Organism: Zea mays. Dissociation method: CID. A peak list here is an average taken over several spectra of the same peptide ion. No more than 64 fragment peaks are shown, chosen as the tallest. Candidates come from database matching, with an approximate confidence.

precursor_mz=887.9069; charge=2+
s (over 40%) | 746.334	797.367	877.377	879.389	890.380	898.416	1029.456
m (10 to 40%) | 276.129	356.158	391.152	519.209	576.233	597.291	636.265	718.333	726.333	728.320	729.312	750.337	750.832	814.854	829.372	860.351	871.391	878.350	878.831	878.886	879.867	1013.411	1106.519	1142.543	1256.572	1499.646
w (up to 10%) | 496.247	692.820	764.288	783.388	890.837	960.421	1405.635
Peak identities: b2 at 276.129, b3 at 391.152, y4 at 496.247, b4 at 519.209, b5 at 576.233, y5 at 597.291, y13(2+) at 692.820, a7 at 718.333, y6 at 726.333, b7-H2O at 728.320, b7-NH3 at 729.312, b7 at 746.334, y14(2+) at 750.337, y14(2+) isotope at 750.832, y7 at 797.367, b8-NH3 at 860.351, b8 at 877.377, prec-H2O(2+) at 878.886, prec-NH3(2+) at 879.389, y8 at 898.416, b9-H2O at 960.421, y9 at 1029.456, y10 at 1142.543, y12 at 1256.572, y14 at 1499.646
First choice: FQDQGGIMTAETGTYR [0.99]
Chemical formula: C75H115N21O27S
Theoretical neutral mass: 1773.7992 Da
Cleavages seen: 11 of 15
Order not shown by the fragments: F1-Q2, G13-R16